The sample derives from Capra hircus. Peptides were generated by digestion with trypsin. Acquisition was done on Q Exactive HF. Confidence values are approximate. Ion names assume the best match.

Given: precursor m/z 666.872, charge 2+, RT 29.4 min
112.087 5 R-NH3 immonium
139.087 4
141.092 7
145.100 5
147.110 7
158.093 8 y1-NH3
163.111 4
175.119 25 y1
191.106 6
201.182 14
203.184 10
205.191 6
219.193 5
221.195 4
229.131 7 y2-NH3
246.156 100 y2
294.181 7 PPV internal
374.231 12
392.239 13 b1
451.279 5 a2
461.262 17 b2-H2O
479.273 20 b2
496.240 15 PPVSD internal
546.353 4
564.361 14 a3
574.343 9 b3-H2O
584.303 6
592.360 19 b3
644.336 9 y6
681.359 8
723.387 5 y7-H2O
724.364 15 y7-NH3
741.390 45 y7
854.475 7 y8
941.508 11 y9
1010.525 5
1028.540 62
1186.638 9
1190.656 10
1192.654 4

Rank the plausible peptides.
1. [iTRAQ8plex]-SSLPPVSDAR - 99%

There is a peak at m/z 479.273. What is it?
m/z: 479.273 | Ion: b2 | Description: the first 2 residues (SS), charge 1+

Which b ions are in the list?
b1, b2 and b3.

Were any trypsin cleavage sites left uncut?
Zero.